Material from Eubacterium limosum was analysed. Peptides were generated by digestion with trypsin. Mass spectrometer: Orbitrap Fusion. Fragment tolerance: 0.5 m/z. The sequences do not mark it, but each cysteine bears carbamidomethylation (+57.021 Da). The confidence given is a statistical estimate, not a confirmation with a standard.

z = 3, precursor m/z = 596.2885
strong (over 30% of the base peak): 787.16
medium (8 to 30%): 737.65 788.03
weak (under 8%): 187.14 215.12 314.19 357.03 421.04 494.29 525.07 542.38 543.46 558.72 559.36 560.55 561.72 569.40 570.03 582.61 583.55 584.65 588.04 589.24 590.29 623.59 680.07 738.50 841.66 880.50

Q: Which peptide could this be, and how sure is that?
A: DVVDLEEFDLHVNDK
Probability correct: 0.99

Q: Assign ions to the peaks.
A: a2 187.14; b2 215.12; y10^2+ 623.59; y11^2+ 680.07; y12^2+ 737.65; y13^2+ 787.16

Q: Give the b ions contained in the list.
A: b2.

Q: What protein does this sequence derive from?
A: Uncharacterized protein (ELLFYP34_01772, A0A6N2Z3W4), residues 374 to 388 (not unique: other genes encoding it, 2).

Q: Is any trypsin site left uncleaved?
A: There are none.

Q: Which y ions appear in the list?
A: y10, y11, y12 and y13.